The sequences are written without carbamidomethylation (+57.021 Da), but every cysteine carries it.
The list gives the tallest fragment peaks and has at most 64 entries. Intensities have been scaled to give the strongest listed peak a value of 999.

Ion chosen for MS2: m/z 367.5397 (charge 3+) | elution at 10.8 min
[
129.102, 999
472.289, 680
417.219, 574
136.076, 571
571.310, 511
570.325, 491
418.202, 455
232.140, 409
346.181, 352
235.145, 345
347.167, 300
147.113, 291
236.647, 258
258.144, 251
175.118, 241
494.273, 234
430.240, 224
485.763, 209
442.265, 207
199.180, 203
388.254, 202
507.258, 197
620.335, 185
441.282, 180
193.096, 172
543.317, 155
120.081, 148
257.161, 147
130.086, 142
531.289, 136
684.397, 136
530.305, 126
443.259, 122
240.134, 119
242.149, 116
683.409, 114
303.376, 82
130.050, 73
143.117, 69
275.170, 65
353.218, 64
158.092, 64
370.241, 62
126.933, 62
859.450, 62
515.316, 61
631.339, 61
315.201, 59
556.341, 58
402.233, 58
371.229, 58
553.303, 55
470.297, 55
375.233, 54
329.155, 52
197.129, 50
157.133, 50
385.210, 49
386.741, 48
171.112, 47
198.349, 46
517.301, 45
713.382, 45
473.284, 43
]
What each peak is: y_1 +R 175.118, y_2 +G 232.140, y_3 +D 347.167, y_4 +A 418.202, y_5 +L 531.289, y_8 +QVT 859.450, y_8(2+) 430.240, b_2 +QL 242.149, b_5 +QVT 570.325, b_6 +L 683.409, y_1-NH3 158.092, y_3-H2O 329.155, y_7-H2O 713.382, b_5-NH3 553.303, internal-LQVT 442.265
Sequence: QLQVTLADGR
Probability correct: 99%
Could also be: none in contention
Mods: none | Monoisotopic mass: 1099.5986 Da | Precursor error: -1.2 ppm | Share of listed intensity explained: 25% | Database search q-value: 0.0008 | Observed mass: 1099.597 Da | Residues whose order the peaks leave open: Q1-L2, Q3-T5

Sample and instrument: The peptides come from proteins digested with trypsin. The method of fragmentation was HCD.